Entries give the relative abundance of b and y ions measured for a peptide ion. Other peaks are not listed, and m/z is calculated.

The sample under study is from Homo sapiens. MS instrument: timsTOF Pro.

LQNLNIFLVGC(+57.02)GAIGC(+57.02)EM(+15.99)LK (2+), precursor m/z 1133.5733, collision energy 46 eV
242.1499:41.4 (b2)
356.1928:75.7 (b3)
407.2323:25.7 (y3)
469.2769:50.0 (b4)
536.2748:40.7 (y4)
583.3198:100.0 (b5)
696.3055:66.4 (y5)
696.4039:40.7 (b6)
753.3270:17.9 (y6)
843.4723:20.0 (b7)
866.4110:16.4 (y7)
937.4482:41.4 (y8)
956.5564:28.6 (b8)
994.4696:42.1 (y9)
1055.6248:27.9 (b9)
1154.5002:22.9 (y10)
1211.5217:15.0 (y11)
1310.5901:36.4 (y12)
1423.6742:57.1 (y13)
1570.7427:9.3 (y14)

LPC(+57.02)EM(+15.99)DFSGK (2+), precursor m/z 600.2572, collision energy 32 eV
291.1663:67.0 (y3)
438.2347:81.3 (y4)
553.2617:83.5 (y5)
647.2527:57.1 (b5)
700.2971:50.5 (y6)
762.2797:39.6 (b6)
829.3397:100.0 (y7)
989.3703:65.9 (y8)
996.3801:56.1 (b8)
1086.4231:22.0 (y9)

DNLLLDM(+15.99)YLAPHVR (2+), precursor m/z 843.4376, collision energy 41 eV
230.0771:100.0 (b2)
343.1612:48.8 (b3)
411.2463:58.2 (y3)
456.2453:56.6 (b4)
508.2990:48.1 (y4)
569.3293:44.2 (b5)
579.3362:52.7 (y5)
684.3563:19.4 (b6)
692.4202:35.7 (y6)
855.4835:7.8 (y7)
994.4550:47.3 (b8)
1002.5189:9.3 (y8)
1117.5459:31.0 (y9)
1230.6300:8.5 (y10)

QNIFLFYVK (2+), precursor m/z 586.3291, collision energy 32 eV
356.1928:90.0 (b3)
409.2445:68.6 (y3)
503.2613:34.3 (b4)
556.3130:32.9 (y4)
669.3970:61.4 (y5)
816.4655:95.7 (y6)
926.4771:80.0 (b7)
929.5495:100.0 (y7)

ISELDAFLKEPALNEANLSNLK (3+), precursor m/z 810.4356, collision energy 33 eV
330.1660:100.0 (b3)
461.2718:14.3 (y4)
558.2770:90.9 (b5)
657.8506:54.5 (b12^2)
688.3988:53.2 (y6)
714.3926:29.9 (b13^2)
759.4359:14.3 (y7)
770.9201:92.2 (y14^2)
771.4141:58.4 (b14^2)
776.3825:16.9 (b7)
827.4622:76.6 (y15^2)
889.4666:49.3 (b8)
900.9963:29.9 (y16^2)
928.4755:41.6 (b17^2)
936.5149:42.8 (y17^2)
994.0284:72.7 (y18^2)
1050.5704:85.7 (y19^2)
1115.0917:55.9 (y20^2)
1115.6055:48.0 (y10)
1158.6077:83.1 (y21^2)

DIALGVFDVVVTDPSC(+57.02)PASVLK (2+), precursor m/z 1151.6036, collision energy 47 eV
260.1969:74.3 (y2)
300.1554:54.3 (b3)
359.2653:53.3 (y3)
413.2395:45.7 (b4)
446.2973:82.9 (y4)
470.2609:22.9 (b5)
517.3344:76.2 (y5)
569.3293:71.4 (b6)
614.3872:50.5 (y6)
716.3978:38.1 (b7)
774.4178:41.9 (y7)
831.4247:100.0 (b8)
861.4499:24.8 (y8)
930.4931:55.2 (b9)
958.5026:62.8 (y9)
1029.5615:50.5 (b10)
1073.5295:44.8 (y10)
1128.6299:76.2 (b11)
1174.5773:44.8 (y11)
1229.6776:46.7 (b12)
1273.6456:55.2 (y12)
1344.7046:20.9 (b13)
1372.7141:31.4 (y13)
1471.7825:53.3 (y14)
1586.8094:27.6 (y15)